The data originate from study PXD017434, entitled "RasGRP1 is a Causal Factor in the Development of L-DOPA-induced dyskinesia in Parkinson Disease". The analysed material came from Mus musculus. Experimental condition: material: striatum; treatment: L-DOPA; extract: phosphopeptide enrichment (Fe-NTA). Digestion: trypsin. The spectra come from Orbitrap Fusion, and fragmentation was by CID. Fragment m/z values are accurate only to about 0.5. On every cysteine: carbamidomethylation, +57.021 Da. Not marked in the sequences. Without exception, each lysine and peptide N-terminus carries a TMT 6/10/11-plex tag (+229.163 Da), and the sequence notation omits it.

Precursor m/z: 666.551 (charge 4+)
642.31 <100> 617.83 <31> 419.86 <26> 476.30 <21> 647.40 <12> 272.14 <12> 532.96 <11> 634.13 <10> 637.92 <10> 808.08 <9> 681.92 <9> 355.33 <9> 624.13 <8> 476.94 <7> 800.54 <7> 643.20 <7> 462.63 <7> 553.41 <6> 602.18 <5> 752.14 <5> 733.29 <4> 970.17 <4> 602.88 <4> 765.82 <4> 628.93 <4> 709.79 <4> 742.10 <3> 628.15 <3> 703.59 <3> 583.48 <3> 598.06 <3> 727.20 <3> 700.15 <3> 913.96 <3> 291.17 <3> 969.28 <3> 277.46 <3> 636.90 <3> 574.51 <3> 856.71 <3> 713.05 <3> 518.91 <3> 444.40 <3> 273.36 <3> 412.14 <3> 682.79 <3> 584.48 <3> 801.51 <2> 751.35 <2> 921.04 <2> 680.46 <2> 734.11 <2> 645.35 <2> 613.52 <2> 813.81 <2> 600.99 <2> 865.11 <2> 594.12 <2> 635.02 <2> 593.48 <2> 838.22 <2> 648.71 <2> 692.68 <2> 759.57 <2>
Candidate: VDHGAEIITQS[Phospho]PS[Phospho]RSSVAS[Phospho]PR
Chance of being right: 35%
Competing matches: VDHGAEIITQS[Phospho]PSRS[Phospho]SVAS[Phospho]PR, probability 30%; VDHGAEIITQS[Phospho]PSRSS[Phospho]VAS[Phospho]PR, probability 20%
Localization is not certain.
Protein match: Microtubule-associated protein 2 (Map2, P20357); Residues: 1773-1793; Organism: Mus musculus; Observed mass: 2662.175 Da
Fragment annotation, taking the likeliest candidate: p-H3PO4^4 (642.31); b_6^2 (419.86); b_7^2 (476.30); b_10^2 (647.40); y_2 (272.14); b_8^2 (532.96); y_14-H3PO4^2 (808.08); b_11-H3PO4^2 (681.92); b_5^2 (355.33); b_2 (444.40); y_4-H3PO4 (412.14); b_13-H3PO4^2 (813.81)